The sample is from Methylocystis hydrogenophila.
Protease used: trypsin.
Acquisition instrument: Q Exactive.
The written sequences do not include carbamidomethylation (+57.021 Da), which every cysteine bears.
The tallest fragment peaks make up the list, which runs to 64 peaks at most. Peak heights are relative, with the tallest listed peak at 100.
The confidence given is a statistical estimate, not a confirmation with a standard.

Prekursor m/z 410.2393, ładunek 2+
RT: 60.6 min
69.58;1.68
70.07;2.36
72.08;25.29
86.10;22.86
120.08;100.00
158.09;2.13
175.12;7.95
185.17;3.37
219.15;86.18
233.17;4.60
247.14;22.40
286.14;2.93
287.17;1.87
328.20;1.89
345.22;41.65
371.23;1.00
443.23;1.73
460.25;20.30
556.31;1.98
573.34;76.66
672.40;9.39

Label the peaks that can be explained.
{"175.12": "y1", "345.22": "y3", "460.25": "y4", "573.34": "y5", "287.17": "y5^2+", "672.40": "y6", "247.14": "b2", "158.09": "y1-NH3", "328.20": "y3-NH3", "443.23": "y4-NH3", "556.31": "y5-NH3", "219.15": "a2", "286.14": "internal IDG", "72.08": "immonium V", "86.10": "immonium L/I", "120.08": "immonium F"}

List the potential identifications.
FVIDGIR 99%

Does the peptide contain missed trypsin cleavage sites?
No missed sites.